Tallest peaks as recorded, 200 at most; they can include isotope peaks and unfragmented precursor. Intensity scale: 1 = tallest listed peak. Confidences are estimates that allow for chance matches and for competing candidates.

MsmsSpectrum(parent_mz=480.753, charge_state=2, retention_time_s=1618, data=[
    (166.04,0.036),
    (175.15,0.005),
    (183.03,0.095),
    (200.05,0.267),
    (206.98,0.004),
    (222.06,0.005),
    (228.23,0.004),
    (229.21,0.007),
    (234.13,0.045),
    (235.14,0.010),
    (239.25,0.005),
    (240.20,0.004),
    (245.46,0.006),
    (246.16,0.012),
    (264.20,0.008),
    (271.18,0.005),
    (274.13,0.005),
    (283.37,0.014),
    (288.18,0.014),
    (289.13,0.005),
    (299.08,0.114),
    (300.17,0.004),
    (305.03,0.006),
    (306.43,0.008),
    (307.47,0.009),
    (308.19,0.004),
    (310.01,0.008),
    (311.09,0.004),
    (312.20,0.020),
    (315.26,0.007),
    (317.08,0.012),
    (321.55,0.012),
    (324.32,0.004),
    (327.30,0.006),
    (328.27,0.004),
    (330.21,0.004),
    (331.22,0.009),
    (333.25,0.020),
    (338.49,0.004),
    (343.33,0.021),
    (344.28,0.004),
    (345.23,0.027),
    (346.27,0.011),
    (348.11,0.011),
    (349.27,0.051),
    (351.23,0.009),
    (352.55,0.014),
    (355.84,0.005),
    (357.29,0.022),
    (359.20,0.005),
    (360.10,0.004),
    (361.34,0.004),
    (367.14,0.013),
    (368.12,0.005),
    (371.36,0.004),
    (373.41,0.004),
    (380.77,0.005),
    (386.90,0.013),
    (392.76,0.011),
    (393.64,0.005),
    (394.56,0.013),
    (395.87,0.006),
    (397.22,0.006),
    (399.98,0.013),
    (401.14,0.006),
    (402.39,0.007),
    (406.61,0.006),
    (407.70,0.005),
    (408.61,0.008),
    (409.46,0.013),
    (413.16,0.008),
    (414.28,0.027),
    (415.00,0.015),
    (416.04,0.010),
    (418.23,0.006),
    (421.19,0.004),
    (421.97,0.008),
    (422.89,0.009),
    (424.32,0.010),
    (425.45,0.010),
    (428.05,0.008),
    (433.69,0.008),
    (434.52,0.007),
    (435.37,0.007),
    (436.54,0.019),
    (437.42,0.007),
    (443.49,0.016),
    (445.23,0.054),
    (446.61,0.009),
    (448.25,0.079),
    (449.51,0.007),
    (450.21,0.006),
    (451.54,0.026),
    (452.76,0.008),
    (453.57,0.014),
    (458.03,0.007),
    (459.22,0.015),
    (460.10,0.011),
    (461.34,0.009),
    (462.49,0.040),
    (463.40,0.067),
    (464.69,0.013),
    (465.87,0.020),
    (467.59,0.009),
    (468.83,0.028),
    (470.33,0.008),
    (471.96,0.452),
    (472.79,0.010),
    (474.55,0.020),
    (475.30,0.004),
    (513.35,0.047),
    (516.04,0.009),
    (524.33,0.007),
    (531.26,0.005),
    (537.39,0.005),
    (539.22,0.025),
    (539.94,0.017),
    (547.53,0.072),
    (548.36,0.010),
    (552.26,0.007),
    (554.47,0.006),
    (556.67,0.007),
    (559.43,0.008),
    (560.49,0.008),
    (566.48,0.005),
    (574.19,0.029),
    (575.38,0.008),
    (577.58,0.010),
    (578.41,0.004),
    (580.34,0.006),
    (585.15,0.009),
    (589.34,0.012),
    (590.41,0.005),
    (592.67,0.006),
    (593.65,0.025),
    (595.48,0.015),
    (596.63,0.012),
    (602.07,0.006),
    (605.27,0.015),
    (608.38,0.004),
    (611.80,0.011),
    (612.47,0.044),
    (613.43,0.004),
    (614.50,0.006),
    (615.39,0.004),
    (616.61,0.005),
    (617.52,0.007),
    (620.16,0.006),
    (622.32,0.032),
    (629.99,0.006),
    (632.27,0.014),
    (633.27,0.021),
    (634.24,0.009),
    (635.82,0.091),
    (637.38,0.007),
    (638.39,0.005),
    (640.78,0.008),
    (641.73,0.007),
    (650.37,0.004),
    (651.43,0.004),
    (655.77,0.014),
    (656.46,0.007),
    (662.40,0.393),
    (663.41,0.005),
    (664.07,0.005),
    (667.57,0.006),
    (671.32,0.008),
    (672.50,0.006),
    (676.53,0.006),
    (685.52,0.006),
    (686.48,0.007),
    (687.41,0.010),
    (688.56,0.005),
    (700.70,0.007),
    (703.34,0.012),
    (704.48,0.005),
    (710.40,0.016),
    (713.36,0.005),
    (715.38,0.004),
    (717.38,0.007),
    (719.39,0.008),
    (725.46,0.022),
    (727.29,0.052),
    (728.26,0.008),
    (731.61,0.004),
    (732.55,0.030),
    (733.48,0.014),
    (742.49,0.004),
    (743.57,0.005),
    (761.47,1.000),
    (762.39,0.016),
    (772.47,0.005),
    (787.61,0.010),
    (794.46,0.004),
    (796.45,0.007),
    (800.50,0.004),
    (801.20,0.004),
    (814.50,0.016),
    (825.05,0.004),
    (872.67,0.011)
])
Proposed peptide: AQVDVVDSK - very strong, 99%
Chemical formula: C40H69N11O16; Calculated monoisotopic mass: 959.4924 Da; Intensity explained: 59%; Source protein: Putative adenine deaminase YerA (yerA, O34909); Residues: 15-23; Protein's organism: Bacillus subtilis; Precursor neutral mass: 959.491 Da; Residues the ladder does not order: A1-Q2, S8-K9
Peak labels:
183.03 b2-NH3
200.05 b2
234.13 y2
299.08 b3
349.27 y3
414.28 b4
448.25 y4
471.96 parent-H2O++
513.35 b5
547.53 y5
548.36 y5 M+1
612.47 b6
613.43 b6 M+1
662.40 y6
663.41 y6 M+1
727.29 b7
728.26 b7 M+1
761.47 y7
762.39 y7 M+1

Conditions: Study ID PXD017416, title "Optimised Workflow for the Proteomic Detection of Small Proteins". Source species: Bacillus subtilis subsp. subtilis str. 168. Experimental condition: strain: 168 trp+; material: cells; extract: trypsin digest; method: LTQ Orbitrap Elite, CID. Protease: trypsin. Fragmentation used: CID. Fragment tolerance: 0.5 m/z.